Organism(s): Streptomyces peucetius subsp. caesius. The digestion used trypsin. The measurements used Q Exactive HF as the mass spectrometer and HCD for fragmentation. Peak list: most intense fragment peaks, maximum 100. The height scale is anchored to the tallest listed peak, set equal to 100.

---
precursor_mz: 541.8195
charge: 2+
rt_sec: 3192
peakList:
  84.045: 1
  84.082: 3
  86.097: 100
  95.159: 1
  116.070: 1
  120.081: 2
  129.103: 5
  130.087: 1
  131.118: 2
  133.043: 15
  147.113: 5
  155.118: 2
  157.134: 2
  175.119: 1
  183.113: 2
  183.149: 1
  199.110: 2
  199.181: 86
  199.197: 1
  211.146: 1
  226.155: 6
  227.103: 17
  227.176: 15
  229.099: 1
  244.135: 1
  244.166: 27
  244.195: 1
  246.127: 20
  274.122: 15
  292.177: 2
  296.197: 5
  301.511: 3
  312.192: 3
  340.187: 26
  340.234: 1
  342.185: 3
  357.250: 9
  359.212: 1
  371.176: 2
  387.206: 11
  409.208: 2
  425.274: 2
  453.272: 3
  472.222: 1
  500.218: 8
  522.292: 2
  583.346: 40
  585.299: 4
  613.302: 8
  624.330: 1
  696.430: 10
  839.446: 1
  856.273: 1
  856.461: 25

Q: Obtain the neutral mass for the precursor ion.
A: With 1.00728 as the proton mass, (m/z − 1.00728) × 2 = 1081.624 Da.

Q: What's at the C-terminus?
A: That is lysine (K).

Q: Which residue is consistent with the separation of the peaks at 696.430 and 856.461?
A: Between the peaks lies a gap of 160.031, matching cysteine (C) with carbamidomethylation, for which the residue mass is 160.031.

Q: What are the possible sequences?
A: LIC(cam)LPELPK
Confidence in the match: confident, 99%

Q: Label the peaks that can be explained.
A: 84.045 immonium E-18; 84.082 immonium K-17; 86.097 immonium L/I; 129.103 y1-18; 130.087 y1-17; 133.043 immonium C(cam); 147.113 y1; 183.149 internal-LP-28; 199.110 internal-PE-28; 199.181 a2; 211.146 internal-LP; 226.155 y2-18; 227.103 internal-PE; 227.176 b2; 244.166 y2; 246.127 internal-IC(cam)-28; 274.122 internal-IC(cam); 292.177 y5^2+; 340.187 internal-LPE; 357.250 y3; 359.212 a3; 371.176 internal-C(cam)LP; 387.206 b3; 453.272 internal-LPEL; 500.218 internal-C(cam)LPE; 583.346 y5; 696.430 y6; 856.461 y7

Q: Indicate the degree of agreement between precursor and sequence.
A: Since the calculated m/z is 541.8176, the error works out to +3.6 ppm.